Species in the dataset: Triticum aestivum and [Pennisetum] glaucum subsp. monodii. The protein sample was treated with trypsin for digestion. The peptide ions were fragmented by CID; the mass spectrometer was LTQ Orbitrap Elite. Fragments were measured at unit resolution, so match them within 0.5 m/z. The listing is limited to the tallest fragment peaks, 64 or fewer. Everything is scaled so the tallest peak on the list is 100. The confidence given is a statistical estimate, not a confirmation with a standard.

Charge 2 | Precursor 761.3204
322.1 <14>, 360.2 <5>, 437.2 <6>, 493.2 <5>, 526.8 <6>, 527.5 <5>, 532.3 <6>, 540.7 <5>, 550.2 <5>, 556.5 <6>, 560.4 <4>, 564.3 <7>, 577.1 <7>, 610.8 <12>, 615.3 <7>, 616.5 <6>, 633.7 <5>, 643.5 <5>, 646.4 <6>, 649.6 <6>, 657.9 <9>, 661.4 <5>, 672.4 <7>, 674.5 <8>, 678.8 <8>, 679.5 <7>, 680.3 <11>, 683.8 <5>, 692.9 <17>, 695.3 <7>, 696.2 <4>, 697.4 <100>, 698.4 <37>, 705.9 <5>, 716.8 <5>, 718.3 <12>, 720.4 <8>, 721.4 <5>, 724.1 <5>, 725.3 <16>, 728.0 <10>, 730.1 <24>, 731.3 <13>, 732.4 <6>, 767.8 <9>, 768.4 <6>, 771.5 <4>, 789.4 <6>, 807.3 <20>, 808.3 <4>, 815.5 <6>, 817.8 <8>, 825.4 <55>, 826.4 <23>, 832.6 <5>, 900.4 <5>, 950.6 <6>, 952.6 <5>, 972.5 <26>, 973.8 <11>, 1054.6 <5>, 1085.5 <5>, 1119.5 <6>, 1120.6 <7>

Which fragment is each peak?
322.1 [y2+]; 437.2 [y3+]; 532.3 [b5-H2O+]; 550.2 [b5+]; 610.8 [y10++]; 680.3 [y5-NH3+ or b6-NH3+]; 697.4 [y5+]; 698.4 [y5+ 13C]; 768.4 [y6+]; 807.3 [b8-H2O+]; 808.3 [b8-H2O+ 13C]; 825.4 [y7+]; 826.4 [y7+ 13C]; 972.5 [y8+]; 1085.5 [b10+]; 1119.5 [y9+]

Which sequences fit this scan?
DGETM[Oxidation]FGAPYDFR
P(correct): 0.99
Alternatives: none in contention

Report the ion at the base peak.
The annotation at m/z 697.4 is y5+, which stands for the last 5 residues (PYDFR), charge 1+.

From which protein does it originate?
Lecithin-cholesterol acyltransferase-like 1 (CFC21_046128, A0A9R1FUE4, Triticum aestivum), residues 190 to 202 (shared; other genes: 11).